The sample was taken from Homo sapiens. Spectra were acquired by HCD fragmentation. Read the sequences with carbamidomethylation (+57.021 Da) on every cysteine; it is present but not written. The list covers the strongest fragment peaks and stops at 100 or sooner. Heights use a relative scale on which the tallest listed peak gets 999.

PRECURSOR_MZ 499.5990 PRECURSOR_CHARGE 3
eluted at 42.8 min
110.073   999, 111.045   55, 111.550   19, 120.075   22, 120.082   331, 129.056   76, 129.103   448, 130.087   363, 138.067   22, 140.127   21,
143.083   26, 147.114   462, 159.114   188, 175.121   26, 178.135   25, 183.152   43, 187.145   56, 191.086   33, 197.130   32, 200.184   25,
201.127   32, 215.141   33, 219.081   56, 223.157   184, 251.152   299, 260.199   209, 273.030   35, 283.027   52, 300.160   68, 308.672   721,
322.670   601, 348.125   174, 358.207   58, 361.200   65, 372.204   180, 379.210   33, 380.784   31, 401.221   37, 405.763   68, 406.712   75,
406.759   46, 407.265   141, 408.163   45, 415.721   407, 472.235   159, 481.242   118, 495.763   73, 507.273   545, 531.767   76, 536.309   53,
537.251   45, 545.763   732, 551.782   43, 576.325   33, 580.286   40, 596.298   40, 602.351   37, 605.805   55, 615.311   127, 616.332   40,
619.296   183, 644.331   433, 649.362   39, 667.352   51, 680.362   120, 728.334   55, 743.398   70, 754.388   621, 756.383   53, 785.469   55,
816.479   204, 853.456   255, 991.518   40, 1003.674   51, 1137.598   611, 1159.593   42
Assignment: HLQQHVSMEFLK - 99%
Molecular formula: C67H105N19O18S; Calculated mass: 1495.7606 Da; Matched intensity: 73%; Backbone bonds with an ion: 11 of 11; Protein: E3 ubiquitin-protein ligase TRIM69 (TRIM69, Q86WT6); Residues: 198-209; Order not shown by the fragments: none
Labelled peaks:
110.073	imm(H)
120.082	imm(F)
129.103	y1-H2O
130.087	y1-NH3
147.114	y1
191.086	internal-SM-CO
219.081	internal-SM
223.157	a2
251.152	b2
260.199	y2
322.670	b5²⁺
348.125	internal-SME
361.200	b3-H2O
372.204	b6²⁺
379.210	b3
406.712	b7-H2O²⁺
407.265	y3
408.163	internal-MEF
415.721	b7²⁺
472.235	b8-H2O²⁺
481.242	b8²⁺
495.763	y8²⁺
507.273	b4
536.309	y4
537.251	b9-NH3²⁺
545.763	b9²⁺
615.311	y10-NH3²⁺
616.332	a5
619.296	b10²⁺
644.331	b5
667.352	y5
680.362	y11²⁺
743.398	b6
754.388	y6
853.456	y7